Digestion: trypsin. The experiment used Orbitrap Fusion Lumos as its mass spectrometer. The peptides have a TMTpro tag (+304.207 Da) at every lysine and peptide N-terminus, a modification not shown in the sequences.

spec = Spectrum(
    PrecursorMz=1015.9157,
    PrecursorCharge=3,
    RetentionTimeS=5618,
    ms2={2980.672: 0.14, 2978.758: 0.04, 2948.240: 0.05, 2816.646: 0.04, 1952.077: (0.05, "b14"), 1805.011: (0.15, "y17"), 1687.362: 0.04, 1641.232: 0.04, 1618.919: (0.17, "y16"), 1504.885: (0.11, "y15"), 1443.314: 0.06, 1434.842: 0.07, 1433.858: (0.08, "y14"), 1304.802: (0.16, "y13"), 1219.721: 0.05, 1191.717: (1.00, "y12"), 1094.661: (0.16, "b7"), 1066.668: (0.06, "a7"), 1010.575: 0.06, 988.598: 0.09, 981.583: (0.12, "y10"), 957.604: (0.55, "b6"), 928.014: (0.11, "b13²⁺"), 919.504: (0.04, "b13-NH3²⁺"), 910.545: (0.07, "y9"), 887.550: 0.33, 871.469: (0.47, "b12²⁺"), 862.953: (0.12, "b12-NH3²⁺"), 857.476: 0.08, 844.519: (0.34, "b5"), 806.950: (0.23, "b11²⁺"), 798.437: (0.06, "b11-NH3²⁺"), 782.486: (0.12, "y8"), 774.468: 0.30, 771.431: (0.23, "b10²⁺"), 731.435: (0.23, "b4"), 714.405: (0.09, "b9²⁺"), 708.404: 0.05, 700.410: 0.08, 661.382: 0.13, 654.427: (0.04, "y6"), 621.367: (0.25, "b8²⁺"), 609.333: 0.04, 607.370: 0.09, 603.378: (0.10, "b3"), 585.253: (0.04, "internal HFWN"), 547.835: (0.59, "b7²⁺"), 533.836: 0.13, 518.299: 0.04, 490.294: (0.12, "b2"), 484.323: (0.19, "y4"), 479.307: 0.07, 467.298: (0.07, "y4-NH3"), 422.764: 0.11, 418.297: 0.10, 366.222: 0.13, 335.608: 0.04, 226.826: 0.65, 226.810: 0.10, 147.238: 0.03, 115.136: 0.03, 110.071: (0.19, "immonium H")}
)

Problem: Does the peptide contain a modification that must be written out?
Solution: No, none.

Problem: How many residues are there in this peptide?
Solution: A total of 25 residues.

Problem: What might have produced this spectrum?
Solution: NALQLLHFWNAEIPLAQGAAVPLVR (high)

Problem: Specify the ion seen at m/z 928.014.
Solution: m/z: 928.014 | Ion: b13²⁺ | Description: the first 13 residues (NALQLLHFWNAEI), charge 2+

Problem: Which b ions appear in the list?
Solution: b2, b3, b4, b5, b6, b7, b8, b9, b10, b11, b12, b13 and b14.